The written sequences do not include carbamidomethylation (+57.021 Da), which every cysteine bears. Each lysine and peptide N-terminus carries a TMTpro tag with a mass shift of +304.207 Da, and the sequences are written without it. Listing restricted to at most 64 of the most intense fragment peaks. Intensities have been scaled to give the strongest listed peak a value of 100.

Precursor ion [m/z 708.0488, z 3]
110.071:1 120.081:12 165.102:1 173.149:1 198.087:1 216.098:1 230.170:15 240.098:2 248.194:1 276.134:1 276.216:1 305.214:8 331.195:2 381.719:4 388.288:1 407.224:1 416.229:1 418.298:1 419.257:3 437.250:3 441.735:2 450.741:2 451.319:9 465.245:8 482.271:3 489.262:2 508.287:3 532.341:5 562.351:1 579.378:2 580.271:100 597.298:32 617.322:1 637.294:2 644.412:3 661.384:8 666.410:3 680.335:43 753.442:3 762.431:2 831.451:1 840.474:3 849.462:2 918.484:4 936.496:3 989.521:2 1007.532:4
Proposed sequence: NLETSSAFQSSSQK
Confidence: 99%
Theoretical neutral mass: 2121.1199 Da | Mass error: +2.2 ppm | Explained intensity: 23% | Cleavages seen: 12 of 13 | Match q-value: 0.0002 | Protein match: Zinc finger protein 281 (ZNF281, Q9Y2X9) | Residues: 774-787 | Taxon: Homo sapiens | Precursor neutral mass: 2121.125 Da
Fragment matches:
451.319  y1
579.378  y2
666.410  y3
753.442  y4
840.474  y5
419.257  b1
532.341  b2
661.384  b3
762.431  b4
849.462  b5
936.496  b6
1007.532  b7
562.351  y2-17
831.451  b5-18
918.484  b6-18
989.521  b7-18
120.081  imm. F
305.214  whole tag

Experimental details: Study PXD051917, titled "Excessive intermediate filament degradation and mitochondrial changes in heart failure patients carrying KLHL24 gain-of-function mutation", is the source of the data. The biological source of the sample is Homo sapiens. Protein cleavage by trypsin. Setup: Orbitrap Exploris 480, HCD.